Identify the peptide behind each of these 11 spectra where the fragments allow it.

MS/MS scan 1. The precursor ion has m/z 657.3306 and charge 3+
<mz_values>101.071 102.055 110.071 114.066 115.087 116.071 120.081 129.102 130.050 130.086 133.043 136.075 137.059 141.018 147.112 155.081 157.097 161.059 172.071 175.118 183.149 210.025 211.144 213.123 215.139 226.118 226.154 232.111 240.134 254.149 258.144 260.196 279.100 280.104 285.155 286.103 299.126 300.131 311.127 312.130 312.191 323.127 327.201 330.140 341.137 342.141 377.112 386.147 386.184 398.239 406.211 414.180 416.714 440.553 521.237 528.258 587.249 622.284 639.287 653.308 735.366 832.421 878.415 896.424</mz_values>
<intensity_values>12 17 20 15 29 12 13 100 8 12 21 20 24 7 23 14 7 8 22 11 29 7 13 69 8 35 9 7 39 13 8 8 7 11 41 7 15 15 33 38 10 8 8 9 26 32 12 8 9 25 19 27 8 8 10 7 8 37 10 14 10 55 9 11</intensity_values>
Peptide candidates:
* EKPGVC(+57.02)PQLEPITDC(+57.02)VK 99%
Peak annotations: Imm-Q at 101.071, a1 at 102.055, y1-H2O at 129.102, y1-NH3 at 130.086, Imm-C(cam) at 133.043, y1 at 147.112, b2-H2O at 240.134, int. PGV at 254.149, b2 at 258.144, int. PIT at 312.191, a3 at 327.201, int. TDC(+57.02) at 377.112, int. C(+57.02)PQ at 386.147, y3 at 406.211, int. PGVC(+57.02) at 414.180, y7^2+ at 416.714, y4 at 521.237, int. PITDC(+57.02) at 587.249, y5 at 622.284, int. PGVC(+57.02)PQ at 639.287, b6-H2O at 653.308, y6 at 735.366, y7 at 832.421, b8-H2O at 878.415, b8 at 896.424

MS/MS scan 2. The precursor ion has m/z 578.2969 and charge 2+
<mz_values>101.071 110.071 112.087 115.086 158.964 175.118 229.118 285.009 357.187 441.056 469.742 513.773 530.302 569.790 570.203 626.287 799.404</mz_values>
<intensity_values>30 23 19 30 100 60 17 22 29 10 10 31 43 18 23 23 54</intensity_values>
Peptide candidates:
* EARPGN(+0.98)GQAVR 85%
* another sequence or form 15%
Peak annotations: Imm-Q at 101.071, Imm-R-NH3 at 112.087, y1 at 175.118, b3 at 357.187, y9-NH3^2+ at 469.742, y10^2+ at 513.773, y5 at 530.302, b6 at 626.287, y8 at 799.404

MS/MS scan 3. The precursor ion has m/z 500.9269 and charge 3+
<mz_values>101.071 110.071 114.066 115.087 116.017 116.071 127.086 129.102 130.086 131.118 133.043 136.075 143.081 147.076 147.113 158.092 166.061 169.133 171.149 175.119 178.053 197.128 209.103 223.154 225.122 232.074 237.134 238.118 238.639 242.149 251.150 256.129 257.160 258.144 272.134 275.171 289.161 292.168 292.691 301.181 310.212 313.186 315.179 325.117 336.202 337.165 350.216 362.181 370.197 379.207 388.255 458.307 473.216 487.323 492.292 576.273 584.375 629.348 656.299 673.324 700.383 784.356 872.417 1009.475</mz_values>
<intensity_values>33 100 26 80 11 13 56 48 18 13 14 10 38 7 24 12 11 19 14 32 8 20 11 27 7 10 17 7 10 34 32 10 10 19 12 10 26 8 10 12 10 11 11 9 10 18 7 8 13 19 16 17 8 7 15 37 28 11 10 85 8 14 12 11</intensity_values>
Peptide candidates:
* (+43.01)-VVHLHAQPGTENR 90%
Peak annotations: Imm-Q at 101.071, Imm-H at 110.071, a1 at 115.087, b1 at 143.081, y1-NH3 at 158.092, y1 at 175.119, int. HA at 209.103, int. HL-CO at 223.154, int. VH at 237.134, int. PGT-H2O at 238.118, b2 at 242.149, int. HL at 251.150, int. PGT at 256.129, y2-NH3 at 272.134, y2 at 289.161, b5^2+ at 315.179, y6^2+ at 337.165, int. VHL at 350.216, b3 at 379.207, b4 at 492.292, y5 at 576.273, b5 at 629.348, y6-NH3 at 656.299, y6 at 673.324, b6 at 700.383, y7-NH3 at 784.356, y8 at 872.417, y9 at 1009.475

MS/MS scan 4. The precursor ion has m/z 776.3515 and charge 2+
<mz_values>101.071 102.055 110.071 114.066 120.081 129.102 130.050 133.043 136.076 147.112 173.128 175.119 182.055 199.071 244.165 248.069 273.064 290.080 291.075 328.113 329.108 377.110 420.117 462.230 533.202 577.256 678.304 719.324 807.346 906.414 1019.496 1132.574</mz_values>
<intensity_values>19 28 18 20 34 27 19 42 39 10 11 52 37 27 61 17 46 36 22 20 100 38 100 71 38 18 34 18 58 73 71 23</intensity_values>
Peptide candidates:
* (+43.01)-SC(+57.02)EILVETDASER 90%
Peak annotations: Imm-E at 102.055, Imm-C(cam) at 133.043, y1 at 175.119, b2-H2O at 273.064, int. C(+57.02)E at 290.080, b2 at 291.075, b3 at 420.117, y4 at 462.230, b4 at 533.202, y5 at 577.256, y6 at 678.304, y7 at 807.346, y8 at 906.414, y9 at 1019.496, y10 at 1132.574

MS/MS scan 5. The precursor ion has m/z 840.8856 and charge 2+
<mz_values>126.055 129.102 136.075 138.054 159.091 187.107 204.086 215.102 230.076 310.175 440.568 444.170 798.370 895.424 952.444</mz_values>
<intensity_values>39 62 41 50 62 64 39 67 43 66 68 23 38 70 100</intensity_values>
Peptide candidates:
* DVNDWVGPPN(-17.03)NNGATK 15%
* DVNDWVGPPNN(-17.03)NGATK 15%
* DVNDWVGPPNNN(-17.03)GATK 10%
* another sequence or form 60%
Peak annotations under the best match: y1-H2O at 129.102, Imm-W at 159.091, a2 at 187.107, b2 at 215.102, int. ND at 230.076, b4 at 444.170, y8 at 798.370, y9 at 895.424, y10 at 952.444

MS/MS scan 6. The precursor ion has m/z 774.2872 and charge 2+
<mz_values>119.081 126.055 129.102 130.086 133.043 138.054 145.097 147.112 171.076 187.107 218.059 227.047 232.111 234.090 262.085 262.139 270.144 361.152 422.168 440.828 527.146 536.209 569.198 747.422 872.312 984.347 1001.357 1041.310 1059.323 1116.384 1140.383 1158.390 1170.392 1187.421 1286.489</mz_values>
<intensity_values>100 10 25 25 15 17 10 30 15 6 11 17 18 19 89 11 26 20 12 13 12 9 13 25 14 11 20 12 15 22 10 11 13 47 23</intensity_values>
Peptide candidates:
* TC(+57.02)VADENAENC(+57.02)DK plus a sodium ion in place of a proton (+21.982 Da), site not determined 90%
Peak annotations: y1-H2O at 129.102, y1-NH3 at 130.086, Imm-C(cam) at 133.043, y1 at 147.112, a2 at 234.090, b2 at 262.085, y2 at 262.139, b3 at 361.152, y3 at 422.168, y4 at 536.209, y7 at 872.312, y8 at 1001.357, y9 at 1116.384, y10-NH3 at 1170.392, y10 at 1187.421, y11 at 1286.489

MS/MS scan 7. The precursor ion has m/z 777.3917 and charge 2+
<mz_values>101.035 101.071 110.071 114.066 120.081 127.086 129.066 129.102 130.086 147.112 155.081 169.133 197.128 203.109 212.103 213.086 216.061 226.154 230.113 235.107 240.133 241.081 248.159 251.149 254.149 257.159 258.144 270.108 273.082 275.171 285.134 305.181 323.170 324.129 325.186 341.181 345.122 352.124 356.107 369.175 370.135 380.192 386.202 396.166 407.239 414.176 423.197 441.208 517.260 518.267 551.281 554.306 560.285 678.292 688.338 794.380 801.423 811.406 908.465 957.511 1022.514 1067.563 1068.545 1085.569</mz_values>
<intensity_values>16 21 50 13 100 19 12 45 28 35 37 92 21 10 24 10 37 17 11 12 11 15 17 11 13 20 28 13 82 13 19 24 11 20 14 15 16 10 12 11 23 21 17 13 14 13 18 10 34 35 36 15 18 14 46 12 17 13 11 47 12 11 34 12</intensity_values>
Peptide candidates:
* (+43.01)-GDGPVQGVIHFEQK 85%
* another sequence or form 15%
Peak annotations: b1 at 101.035, Imm-Q at 101.071, Imm-H at 110.071, Imm-F at 120.081, int. GP-CO at 127.086, y1-H2O at 129.102, y1-NH3 at 130.086, y1 at 147.112, int. GP at 155.081, int. PV-CO at 169.133, int. PV at 197.128, b2 at 216.061, int. IH at 251.149, int. GPV at 254.149, y2-H2O at 257.159, y2-NH3 at 258.144, int. DGP at 270.108, b3 at 273.082, y2 at 275.171, int. HF at 285.134, int. PVQ at 325.186, b4-H2O at 352.124, int. DGPV at 369.175, b4 at 370.135, y3-H2O at 386.202, int. HFE-H2O at 396.166, int. GVIH at 407.239, int. HFE at 414.176, y4 at 551.281, y5 at 688.338, y6 at 801.423, y8 at 957.511, y9-H2O at 1067.563, y9-NH3 at 1068.545, y9 at 1085.569

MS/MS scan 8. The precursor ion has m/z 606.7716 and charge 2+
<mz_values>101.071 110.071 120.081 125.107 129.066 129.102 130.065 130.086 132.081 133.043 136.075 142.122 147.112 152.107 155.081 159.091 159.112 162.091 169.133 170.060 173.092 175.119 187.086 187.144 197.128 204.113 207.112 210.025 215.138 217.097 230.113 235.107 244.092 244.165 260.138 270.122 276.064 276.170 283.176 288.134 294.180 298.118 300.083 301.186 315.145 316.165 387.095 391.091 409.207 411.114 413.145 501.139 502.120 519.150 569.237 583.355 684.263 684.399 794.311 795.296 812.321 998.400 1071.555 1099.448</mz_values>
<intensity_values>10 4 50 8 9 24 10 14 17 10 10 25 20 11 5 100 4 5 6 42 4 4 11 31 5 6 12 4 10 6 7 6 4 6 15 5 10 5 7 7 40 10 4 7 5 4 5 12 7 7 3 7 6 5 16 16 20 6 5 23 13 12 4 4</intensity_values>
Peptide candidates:
* LTWQDC(+57.02)DFK 99%
Peak annotations: Imm-Q at 101.071, Imm-F at 120.081, y1-H2O at 129.102, y1-NH3 at 130.086, Imm-C(cam) at 133.043, y1 at 147.112, Imm-W at 159.091, a2 at 187.144, b2-H2O at 197.128, b2 at 215.138, int. QD at 244.092, int. TW-CO at 260.138, int. TW-H2O at 270.122, int. DC(+57.02) at 276.064, y2-H2O at 276.170, int. TW at 288.134, y2 at 294.180, int. WQ at 315.145, int. DC(+57.02)D at 391.091, y3 at 409.207, int. QDC(+57.02)D at 519.150, y4 at 569.237, y5 at 684.263, y6-H2O at 794.311, y6-NH3 at 795.296, y6 at 812.321, y7 at 998.400, y8 at 1099.448

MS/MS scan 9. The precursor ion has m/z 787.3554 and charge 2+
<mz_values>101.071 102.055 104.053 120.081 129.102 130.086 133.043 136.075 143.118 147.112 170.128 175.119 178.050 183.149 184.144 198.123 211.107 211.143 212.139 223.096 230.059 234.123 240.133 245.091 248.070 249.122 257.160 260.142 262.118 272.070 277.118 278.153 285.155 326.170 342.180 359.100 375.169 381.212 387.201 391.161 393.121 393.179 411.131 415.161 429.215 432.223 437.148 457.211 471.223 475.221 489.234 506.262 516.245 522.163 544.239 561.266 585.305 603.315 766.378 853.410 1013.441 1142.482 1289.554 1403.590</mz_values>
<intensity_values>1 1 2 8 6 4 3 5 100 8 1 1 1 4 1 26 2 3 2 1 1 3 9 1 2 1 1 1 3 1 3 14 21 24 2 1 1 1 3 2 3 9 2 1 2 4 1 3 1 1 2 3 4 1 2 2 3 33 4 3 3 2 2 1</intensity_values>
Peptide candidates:
* (+57.02)-INFEC(+57.02)SYPLDMK 85%
* another sequence or form 15%
Peak annotations: Imm-E at 102.055, Imm-M at 104.053, Imm-F at 120.081, y1-H2O at 129.102, y1-NH3 at 130.086, Imm-C(cam) at 133.043, Imm-Y at 136.075, a1 at 143.118, y1 at 147.112, int. PL-CO at 183.149, int. PL at 211.143, int. C(+57.02)S-H2O at 230.059, int. NF-CO at 234.123, int. C(+57.02)S at 248.070, int. FE-CO at 249.122, a2 at 257.160, y2-H2O at 260.142, int. NF at 262.118, int. FE at 277.118, y2 at 278.153, b2 at 285.155, int. PLD at 326.170, y3-H2O at 375.169, int. NFE at 391.161, int. C(+57.02)SY-H2O at 393.121, y3 at 393.179, int. C(+57.02)SY at 411.131, b3 at 432.223, int. FEC(+57.02) at 437.148, int. PLDM at 457.211, y4-NH3 at 489.234, y4 at 506.262, b4-NH3 at 544.239, b4 at 561.266, y5-H2O at 585.305, y5 at 603.315, y6 at 766.378, y7 at 853.410, y8 at 1013.441, y9 at 1142.482, y10 at 1289.554, y11 at 1403.590

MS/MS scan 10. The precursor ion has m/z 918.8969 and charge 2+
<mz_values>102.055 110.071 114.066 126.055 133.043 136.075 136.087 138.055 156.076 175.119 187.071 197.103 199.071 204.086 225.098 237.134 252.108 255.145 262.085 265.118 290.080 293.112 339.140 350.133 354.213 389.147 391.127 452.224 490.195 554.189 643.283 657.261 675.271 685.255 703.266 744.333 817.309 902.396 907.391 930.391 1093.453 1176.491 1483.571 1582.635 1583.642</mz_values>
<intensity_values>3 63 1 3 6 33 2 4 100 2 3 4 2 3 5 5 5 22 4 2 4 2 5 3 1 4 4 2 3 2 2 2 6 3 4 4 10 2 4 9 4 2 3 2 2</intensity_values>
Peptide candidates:
* ADYESHNLYTC(+57.02)EVVH 99%
Peak annotations: Imm-E at 102.055, Imm-H at 110.071, Imm-C(cam) at 133.043, Imm-Y at 136.075, y1 at 156.076, b2 at 187.071, int. SH-CO at 197.103, int. SH at 225.098, y2-H2O at 237.134, int. HN at 252.108, y2 at 255.145, int. TC(+57.02) at 262.085, int. YT at 265.118, int. C(+57.02)E at 290.080, int. YE at 293.112, int. SHN at 339.140, b3 at 350.133, y3 at 354.213, int. C(+57.02)EV at 389.147, int. TC(+57.02)E at 391.127, int. SHNL at 452.224, int. TC(+57.02)EV at 490.195, int. YTC(+57.02)E at 554.189, y5 at 643.283, a6 at 675.271, b6-H2O at 685.255, b6 at 703.266, y6 at 744.333, b7 at 817.309, a8 at 902.396, y7 at 907.391, b8 at 930.391, b9 at 1093.453, b10-H2O at 1176.491, b12 at 1483.571, b13 at 1582.635, b13 13C at 1583.642

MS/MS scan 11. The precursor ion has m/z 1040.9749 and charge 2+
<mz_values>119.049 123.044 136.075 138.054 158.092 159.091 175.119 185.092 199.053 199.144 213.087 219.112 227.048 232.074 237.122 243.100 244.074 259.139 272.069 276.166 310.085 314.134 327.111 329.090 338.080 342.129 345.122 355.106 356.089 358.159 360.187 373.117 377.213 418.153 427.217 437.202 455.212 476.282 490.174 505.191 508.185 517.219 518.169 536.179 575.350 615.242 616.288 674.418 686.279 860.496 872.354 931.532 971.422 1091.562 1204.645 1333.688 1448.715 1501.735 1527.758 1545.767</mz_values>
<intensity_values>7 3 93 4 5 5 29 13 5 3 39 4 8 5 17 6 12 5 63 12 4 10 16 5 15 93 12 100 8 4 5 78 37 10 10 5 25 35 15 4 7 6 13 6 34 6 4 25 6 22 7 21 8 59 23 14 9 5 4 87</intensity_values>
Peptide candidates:
* C(+57.02)Q(-17.03)TYPDEIC(+57.02)AWVVVTTR 75%
* another sequence or form 25%
Peak annotations: Imm-Y at 136.075, y1-NH3 at 158.092, Imm-W at 159.091, y1 at 175.119, int. Q(-17.03)T-CO at 185.092, int. VV at 199.144, int. Q(-17.03)T at 213.087, int. C(+57.02)A at 232.074, a2 at 244.074, y2-NH3 at 259.139, b2 at 272.069, y2 at 276.166, int. PDE at 342.129, a3 at 345.122, b3-H2O at 355.106, b3-NH3 at 356.089, int. DEI at 358.159, y3-NH3 at 360.187, b3 at 373.117, y3 at 377.213, int. C(+57.02)AW at 418.153, int. PDEI at 455.212, y4 at 476.282, int. YPDE at 505.191, a4 at 508.185, int. C(+57.02)AWV at 517.219, b4-H2O at 518.169, b4 at 536.179, y5 at 575.350, int. PDEIC(+57.02) at 615.242, y6 at 674.418, int. PDEIC(+57.02)A at 686.279, y7 at 860.496, y8 at 931.532, y9 at 1091.562, y10 at 1204.645, y11 at 1333.688, y12 at 1448.715, y13-H2O at 1527.758, y13 at 1545.767

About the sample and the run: Organism: Rattus norvegicus. The digest was prepared with trypsin.